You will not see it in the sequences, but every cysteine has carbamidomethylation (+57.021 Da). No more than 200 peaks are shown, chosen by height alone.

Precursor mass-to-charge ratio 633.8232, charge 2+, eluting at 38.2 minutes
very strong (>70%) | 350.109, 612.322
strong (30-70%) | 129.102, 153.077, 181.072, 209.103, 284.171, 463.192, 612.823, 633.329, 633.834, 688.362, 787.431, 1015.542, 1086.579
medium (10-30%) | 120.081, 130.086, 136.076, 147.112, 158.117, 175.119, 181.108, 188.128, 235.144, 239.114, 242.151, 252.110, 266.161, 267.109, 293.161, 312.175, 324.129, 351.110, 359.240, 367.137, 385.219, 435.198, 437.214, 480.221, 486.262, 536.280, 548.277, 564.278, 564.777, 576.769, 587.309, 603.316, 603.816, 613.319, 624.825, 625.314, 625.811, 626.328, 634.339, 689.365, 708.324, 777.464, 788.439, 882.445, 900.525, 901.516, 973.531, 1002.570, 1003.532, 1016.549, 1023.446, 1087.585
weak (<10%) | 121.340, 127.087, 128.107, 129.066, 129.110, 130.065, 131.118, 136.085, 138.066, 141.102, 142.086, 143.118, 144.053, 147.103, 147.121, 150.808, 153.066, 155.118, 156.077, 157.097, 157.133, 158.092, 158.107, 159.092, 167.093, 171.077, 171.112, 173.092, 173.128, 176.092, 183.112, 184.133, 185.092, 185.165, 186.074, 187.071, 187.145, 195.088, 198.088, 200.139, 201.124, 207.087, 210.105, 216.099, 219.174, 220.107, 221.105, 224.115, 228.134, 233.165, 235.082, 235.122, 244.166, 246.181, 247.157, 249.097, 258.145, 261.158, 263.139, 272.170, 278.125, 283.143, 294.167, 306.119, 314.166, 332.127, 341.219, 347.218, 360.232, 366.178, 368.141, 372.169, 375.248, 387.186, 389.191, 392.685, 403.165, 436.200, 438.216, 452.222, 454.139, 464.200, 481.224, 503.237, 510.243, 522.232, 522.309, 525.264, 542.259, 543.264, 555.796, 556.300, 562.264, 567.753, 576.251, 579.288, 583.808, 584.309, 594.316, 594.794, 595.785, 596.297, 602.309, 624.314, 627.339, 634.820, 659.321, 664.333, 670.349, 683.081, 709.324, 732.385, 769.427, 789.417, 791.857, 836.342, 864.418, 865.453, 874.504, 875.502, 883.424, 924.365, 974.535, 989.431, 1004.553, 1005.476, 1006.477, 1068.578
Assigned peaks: y1 at 147.112 | y2 at 284.171 | y3 at 385.219 | y4 at 486.262 | y5 at 587.309 | y6 at 688.362 | y7 at 787.431 | y8 at 900.525 | y9 at 1015.542 | y10 at 1086.579 | b1 at 181.072 | b2 at 252.110 | b3 at 367.137 | b4 at 480.221 | b5 at 579.288 | y1-H2O at 129.102 | y1-NH3 at 130.086 | y2-H2O at 266.161 | y6-H2O at 670.349 | y7-H2O at 769.427 | y10-H2O at 1068.578 | b8-H2O at 864.418 | a1 at 153.077 | a2 at 224.115 | a4 at 452.222 | precursor-H2O^2 at 624.825 | precursor-NH3^2 at 625.314 | b3 M+1 at 368.141 | b4 M+1 at 481.224 | precursor-NH3^2 M+1 at 625.811 | y6 M+1 at 689.365 | y7 M+1 at 788.439 | y9 M+1 at 1016.549 | y10 M+1 at 1087.585
Match: (carb)-HADIVTTTTHK
Assignment confidence: high, 99%
Molecular formula: C53H87N17O19
Monoisotopic mass: 1265.6364 Da
Precursor error: -3.6 ppm
Matched intensity: 35%
Cleavages seen: 10 of 10
From protein: Serine hydroxymethyltransferase, mitochondrial (SHMT2, P34897)
Taxon: Homo sapiens
Stretches of unproven order: none

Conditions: In terms of species, the sample is from Homo sapiens. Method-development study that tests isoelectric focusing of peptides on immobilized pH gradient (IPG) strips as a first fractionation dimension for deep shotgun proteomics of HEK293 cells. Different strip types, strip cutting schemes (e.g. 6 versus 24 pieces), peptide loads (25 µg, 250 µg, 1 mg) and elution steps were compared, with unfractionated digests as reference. Sample conditions: run type: fraction series; strain: HEK293; material: cells; dose: 250 µg peptide; fraction: 06. Proteolysis was carried out with trypsin. Fragmented using HCD.